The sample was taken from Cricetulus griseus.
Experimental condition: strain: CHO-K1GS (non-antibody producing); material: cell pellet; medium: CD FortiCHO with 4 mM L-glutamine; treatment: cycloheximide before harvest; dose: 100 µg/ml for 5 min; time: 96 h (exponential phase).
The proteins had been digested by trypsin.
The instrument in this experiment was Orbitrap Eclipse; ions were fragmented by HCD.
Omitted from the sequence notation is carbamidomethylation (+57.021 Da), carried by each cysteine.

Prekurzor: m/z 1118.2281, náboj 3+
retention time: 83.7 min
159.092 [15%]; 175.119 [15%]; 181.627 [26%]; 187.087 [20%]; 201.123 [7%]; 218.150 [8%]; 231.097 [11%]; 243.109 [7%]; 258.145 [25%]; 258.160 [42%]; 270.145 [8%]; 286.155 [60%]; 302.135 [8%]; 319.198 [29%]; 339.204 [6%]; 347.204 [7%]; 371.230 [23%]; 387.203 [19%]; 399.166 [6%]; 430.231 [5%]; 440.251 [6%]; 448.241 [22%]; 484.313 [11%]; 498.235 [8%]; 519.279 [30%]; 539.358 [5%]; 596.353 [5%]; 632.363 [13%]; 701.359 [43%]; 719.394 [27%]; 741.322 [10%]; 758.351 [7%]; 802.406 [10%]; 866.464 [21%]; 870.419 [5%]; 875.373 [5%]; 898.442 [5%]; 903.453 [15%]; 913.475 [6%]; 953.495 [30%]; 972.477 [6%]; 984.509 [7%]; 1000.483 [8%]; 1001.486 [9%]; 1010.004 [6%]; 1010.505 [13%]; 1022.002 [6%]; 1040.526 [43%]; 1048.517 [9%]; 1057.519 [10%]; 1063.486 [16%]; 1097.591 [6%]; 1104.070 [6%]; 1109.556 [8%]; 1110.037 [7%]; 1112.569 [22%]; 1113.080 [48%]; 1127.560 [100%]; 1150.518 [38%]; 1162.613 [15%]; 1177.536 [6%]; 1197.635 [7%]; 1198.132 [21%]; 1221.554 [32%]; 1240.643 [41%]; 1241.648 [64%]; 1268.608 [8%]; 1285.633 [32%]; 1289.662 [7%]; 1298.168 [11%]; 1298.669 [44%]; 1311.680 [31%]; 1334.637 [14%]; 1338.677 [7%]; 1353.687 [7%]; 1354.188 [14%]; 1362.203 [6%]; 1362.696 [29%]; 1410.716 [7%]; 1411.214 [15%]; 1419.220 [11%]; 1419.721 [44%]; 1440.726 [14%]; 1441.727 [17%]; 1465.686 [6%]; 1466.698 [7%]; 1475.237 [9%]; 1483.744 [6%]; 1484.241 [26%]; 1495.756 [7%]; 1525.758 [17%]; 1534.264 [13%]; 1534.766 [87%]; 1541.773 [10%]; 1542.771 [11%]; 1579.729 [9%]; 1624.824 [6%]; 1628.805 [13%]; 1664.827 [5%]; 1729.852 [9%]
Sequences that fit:
1. VWTENQNSAVRPLQTSTEALSSSFSLAETAK, very strong
Mods: none
Mass error: +1.2 ppm
Explained intensity: 54%
Neutral mass: 3351.662 Da
Residues whose order the peaks leave open: V1-W2, N7-S8, A9-V10, P12-L13, A30-K31
Assignments: imm(W) 159.092 | y2-NH3 201.123 | y2 218.150 | int. TE 231.097 | int. NQ 243.109 | a2 258.160 | b2 286.155 | int. TEA 302.135 | y3 319.198 | int. PLQ 339.204 | b3 387.203 | y4-H2O 430.231 | int. PLQT 440.251 | y4 448.241 | b4-H2O 498.235 | y5 519.279 | y6 632.363 | y7 719.394 | b6-NH3 741.322 | b6 758.351 | y8 866.464 | y9 953.495 | y10 1040.526 | b19-NH3²⁺ 1048.517 | y21-NH3²⁺ 1104.070 | y11-H2O 1109.556 | y21²⁺ 1112.569 | y21²⁺ isotope 1113.080 | y11 1127.560 | y23²⁺ 1197.635 | y12 1240.643 | b11-NH3 1268.608 | b11 1285.633 | y25-NH3²⁺ 1289.662 | y25²⁺ 1298.168 | y13 1311.680 | y26-NH3²⁺ 1353.687 | y26-NH3²⁺ isotope 1354.188 | y26²⁺ 1362.203 | y27-NH3²⁺ 1410.716 | y27-NH3²⁺ isotope 1411.214 | y27²⁺ 1419.220 | y14 1440.726 | y14 isotope 1441.727 | y28-NH3²⁺ 1475.237 | y28²⁺ 1483.744 | b13 1495.756 | y29-NH3²⁺ 1525.758 | y29²⁺ 1534.264 | y15 1541.773 | y15 isotope 1542.771 | y16 1628.805 | y17 1729.852
Looks chimeric with: SAVLISSKPGCFVAGADINMLASCTTPQEATR [z=3] - y1 175.119 | b3 258.145 | y3 347.204 | b4 371.230 | b5 484.313 | y6 701.359 | y7 802.406 | y8 903.453 | y9 1063.486 | y10 1150.518 | y11 1221.554 | y12 1334.637 | y13 1465.686 | y14 1579.729